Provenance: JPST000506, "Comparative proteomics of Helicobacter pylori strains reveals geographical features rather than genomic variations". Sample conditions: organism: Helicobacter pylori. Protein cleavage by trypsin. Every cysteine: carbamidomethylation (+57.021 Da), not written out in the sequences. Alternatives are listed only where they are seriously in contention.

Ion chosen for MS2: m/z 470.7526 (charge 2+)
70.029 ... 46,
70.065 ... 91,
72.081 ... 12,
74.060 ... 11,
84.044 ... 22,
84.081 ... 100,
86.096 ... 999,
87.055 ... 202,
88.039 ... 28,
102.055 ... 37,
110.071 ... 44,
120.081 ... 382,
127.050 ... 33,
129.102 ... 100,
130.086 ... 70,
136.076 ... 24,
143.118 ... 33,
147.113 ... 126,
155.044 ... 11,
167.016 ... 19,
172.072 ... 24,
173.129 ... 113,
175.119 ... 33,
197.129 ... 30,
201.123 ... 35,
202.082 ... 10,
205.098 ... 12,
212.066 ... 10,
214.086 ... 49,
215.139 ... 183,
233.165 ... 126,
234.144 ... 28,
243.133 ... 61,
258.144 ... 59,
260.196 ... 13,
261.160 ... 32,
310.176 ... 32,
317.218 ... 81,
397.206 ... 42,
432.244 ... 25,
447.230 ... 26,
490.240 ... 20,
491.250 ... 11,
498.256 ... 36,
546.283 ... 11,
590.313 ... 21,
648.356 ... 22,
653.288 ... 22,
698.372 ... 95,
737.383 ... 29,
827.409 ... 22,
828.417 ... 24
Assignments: y1 +K at 147.113; y2 +Y at 310.176; y3 +S at 397.206; y4 +T at 498.256; y6 +SL at 698.372; y7 +E at 827.409; b2 +LE at 243.133; y1-H2O at 129.102; y1-NH3 at 130.086; a2 at 215.139; internal SL-CO at 173.129; internal SL at 201.123; Imm-T at 74.060; Imm-E-H2O at 84.044; Imm-K-NH3 at 84.081; Imm-L/I at 86.096; Imm-E at 102.055; Imm-Y at 136.076
Putative peptide: LESLTSYK (high)
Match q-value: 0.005
From protein: Flagellar motor switch protein FliG (fliG, O25119)
Position in protein: 195-202
Observed mass: 939.491 Da
Residues whose order the peaks leave open: S3-L4